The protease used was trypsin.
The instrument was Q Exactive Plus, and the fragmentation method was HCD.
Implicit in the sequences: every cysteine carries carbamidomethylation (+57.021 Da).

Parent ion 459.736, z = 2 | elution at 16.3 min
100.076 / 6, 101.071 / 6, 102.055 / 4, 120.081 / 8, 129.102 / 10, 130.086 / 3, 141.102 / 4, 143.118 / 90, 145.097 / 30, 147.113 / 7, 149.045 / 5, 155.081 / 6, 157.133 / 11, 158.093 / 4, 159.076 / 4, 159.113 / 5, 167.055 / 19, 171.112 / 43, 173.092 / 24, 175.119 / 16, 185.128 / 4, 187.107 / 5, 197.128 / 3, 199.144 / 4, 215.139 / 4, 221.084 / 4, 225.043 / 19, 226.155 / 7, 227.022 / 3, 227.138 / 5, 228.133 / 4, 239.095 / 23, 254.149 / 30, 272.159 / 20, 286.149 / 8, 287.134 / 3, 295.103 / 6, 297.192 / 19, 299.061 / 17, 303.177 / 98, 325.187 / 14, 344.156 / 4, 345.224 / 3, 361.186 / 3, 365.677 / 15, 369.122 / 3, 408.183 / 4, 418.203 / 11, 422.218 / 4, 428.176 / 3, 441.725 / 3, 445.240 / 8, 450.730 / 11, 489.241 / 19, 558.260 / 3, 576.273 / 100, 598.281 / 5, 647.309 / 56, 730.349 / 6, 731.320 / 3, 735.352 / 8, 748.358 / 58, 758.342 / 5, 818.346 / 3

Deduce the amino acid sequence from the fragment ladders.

From precursor m/z 459.736 and charge 2+, the neutral mass comes to 917.457 Da.

y series, C-terminal residue first, counted from water plus a proton (19.018):
y1 175.119: +156.101 = R
y2 303.177: +128.058 = Q
y3 418.203: +115.026 = D
y4 489.241: +71.038 = A
y5 576.273: +87.032 = S
y6 647.309: +71.036 = A
y7 748.358: +101.049 = T
From: last y ion; to: whole peptide (MH+); difference: 170.11 = a gap that could be A + V, or G + L/I

b ladder as read from the N-terminus, with a proton (1.007) as the base:
b2 171.112: +170.105 = a gap that could be A + V, or G + L/I
b3 272.159: +101.047 = T

So far the sequence reads [170.105 Da]TASADQR, with masses in place of the unread parts.

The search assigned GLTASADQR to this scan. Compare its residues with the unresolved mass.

Gap 170.105 -> GL (170.106)
The whole peptide comes to 917.457 Da, against 917.457 measured.

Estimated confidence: high, 99%
Peak assignments: imm(Q) 101.07, a2 143.12, internal TA-CO 145.10, internal TA-H2O 155.08, y1-NH3 158.09, internal AS 159.08, b2 171.11, internal TA 173.09, y1 175.12, internal LT-H2O 197.13, internal LT 215.14, b3-H2O 254.15, b3 272.16, y2-NH3 286.15, y2 303.18, b4-H2O 325.19, y7-H2O++ 365.68, y3 418.20, y8-H2O++ 422.22, precursor-H2O++ 450.73, y4 489.24, y5-H2O 558.26, y5 576.27, b7-H2O 598.28, y6 647.31, y7-H2O 730.35, y7 748.36